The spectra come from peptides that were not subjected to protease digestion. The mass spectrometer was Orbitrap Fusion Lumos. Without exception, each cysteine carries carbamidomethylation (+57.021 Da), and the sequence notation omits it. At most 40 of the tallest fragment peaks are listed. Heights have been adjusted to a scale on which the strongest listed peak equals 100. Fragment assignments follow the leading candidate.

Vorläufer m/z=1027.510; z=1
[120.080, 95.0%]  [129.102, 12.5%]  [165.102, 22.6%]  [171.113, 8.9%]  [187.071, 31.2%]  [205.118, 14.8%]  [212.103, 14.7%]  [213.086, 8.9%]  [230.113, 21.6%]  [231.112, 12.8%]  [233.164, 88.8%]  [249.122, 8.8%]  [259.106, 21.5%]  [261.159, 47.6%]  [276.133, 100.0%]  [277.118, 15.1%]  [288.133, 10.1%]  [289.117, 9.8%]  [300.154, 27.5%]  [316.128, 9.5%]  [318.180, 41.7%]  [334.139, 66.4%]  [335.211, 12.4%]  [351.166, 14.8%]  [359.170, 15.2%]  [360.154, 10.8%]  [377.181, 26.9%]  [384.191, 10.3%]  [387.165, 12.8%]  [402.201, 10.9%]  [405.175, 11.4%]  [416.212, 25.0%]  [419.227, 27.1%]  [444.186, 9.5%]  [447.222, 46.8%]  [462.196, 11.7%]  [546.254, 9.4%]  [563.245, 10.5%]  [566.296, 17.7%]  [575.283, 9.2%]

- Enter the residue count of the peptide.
  Peptide length = 9 residues.

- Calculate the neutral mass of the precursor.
  1026.503 Da. Working: subtract the proton mass 1.00728 from the m/z, then multiply by 1.

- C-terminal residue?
  Valine [V].

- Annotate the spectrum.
  y2 +SV 205.118
b2 +FI 261.159
b3 +G 318.180
b4 +E 447.222
y4-H2O 416.212
a2 233.164
a4 419.227
internal IGE 300.154
internal GEF-H2O 316.128
internal GEF 334.139
internal FQT-H2O 359.170
internal FQT 377.181
internal EFQ-H2O 387.165
internal EFQ 405.175
internal GEFQ 462.196
immonium F 120.080

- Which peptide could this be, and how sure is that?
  {"FIGEFQTSV": "95%"}

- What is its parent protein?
  Copine-2 (CPNE2, Q96FN4, Homo sapiens), residues 241 to 249.

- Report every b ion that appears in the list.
  b2, b3 and b4.

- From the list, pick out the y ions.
  y2.